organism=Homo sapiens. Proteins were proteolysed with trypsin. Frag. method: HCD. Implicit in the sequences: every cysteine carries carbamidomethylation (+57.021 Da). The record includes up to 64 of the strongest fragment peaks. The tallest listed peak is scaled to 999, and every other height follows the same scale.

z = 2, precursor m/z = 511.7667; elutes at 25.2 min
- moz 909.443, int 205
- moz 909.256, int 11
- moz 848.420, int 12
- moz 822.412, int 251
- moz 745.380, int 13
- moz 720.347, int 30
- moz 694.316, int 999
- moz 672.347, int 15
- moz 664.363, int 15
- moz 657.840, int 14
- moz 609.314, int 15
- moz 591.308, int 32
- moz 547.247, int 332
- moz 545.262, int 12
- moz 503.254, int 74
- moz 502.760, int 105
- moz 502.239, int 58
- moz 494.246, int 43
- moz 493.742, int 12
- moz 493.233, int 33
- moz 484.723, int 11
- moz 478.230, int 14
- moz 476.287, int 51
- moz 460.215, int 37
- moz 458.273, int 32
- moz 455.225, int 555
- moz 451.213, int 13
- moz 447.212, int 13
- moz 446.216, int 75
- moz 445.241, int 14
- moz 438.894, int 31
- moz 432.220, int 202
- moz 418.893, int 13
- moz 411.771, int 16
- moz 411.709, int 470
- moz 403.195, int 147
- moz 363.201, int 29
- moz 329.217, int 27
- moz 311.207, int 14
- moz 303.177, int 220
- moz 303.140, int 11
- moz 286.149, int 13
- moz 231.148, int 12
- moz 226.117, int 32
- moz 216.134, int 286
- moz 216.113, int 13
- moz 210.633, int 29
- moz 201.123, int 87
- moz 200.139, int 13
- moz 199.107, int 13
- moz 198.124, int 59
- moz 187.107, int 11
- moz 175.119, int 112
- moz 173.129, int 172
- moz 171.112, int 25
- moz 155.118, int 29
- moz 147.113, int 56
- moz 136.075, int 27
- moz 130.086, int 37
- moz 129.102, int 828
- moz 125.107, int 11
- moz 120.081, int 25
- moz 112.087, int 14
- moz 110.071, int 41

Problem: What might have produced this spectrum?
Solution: {"LSKFDEQR": "firm"}

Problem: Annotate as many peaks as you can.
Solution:
* 694.316 = y5
* 455.225 = y7 2+
* 411.709 = y6 2+
* 547.247 = y4
* 216.134 = internal SK
* 822.412 = y6
* 303.177 = y2
* 909.443 = y7
* 432.220 = y3
* 173.129 = a2
* 403.195 = y6-NH3 2+
* 175.119 = y1
* 502.760 = precursor-H2O 2+
* 201.123 = b2
* 446.216 = y7-H2O 2+
* 503.254 = precursor-NH3 2+
* 198.124 = internal SK-H2O
* 476.287 = b4
* 458.273 = b4-H2O
* 591.308 = b5
* 363.201 = internal SKF
* 329.217 = b3
* 120.081 = immonium F
* 478.230 = internal SKFD
* 311.207 = b3-H2O
* 112.087 = immonium R-NH3
* 286.149 = y2-NH3
* 848.420 = b7